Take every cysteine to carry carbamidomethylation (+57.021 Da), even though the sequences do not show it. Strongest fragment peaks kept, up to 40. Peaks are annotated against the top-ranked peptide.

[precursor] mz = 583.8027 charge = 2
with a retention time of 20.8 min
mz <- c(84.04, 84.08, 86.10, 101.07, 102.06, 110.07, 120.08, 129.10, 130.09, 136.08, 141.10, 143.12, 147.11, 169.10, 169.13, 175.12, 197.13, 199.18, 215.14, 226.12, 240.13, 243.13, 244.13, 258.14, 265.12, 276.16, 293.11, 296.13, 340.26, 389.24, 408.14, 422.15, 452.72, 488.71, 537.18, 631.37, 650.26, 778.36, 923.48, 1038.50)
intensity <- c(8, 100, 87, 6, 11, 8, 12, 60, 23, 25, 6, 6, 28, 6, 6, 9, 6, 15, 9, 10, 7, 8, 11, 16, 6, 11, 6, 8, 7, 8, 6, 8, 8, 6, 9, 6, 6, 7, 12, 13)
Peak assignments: 84.08 imm. K-NH3, 86.10 imm. L/I, 129.10 y1-H2O, 147.11 y1, 136.08 imm. Y, 130.09 y1-NH3, 258.14 y2-H2O, 1038.50 y8, 923.48 y7, 276.16 y2, 244.13 b2, 102.06 imm. E, 226.12 b2-H2O, 215.14 internal EL-CO, 537.18 internal DYEE, 389.24 y3, 84.04 imm. E-H2O, 422.15 internal YEE, 243.13 internal EL, 778.36 b6, 293.11 internal YE, 265.12 internal YE-CO, 408.14 internal DYE, 631.37 y5
ID: KDYEELLEK [99%]
Chemical formula: C52H83N11O19 | Calculated monoisotopic mass: 1165.5867 Da | Mass error: +3.6 ppm | Intensity explained: 80% | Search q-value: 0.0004 | Residues whose order the peaks leave open: Y3-E4, E5-L6

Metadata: Biological source: Plasmodium falciparum 3D7. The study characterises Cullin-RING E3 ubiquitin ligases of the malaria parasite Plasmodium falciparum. The protease here was trypsin. Spectra from Q Exactive HF, fragmentation method HCD.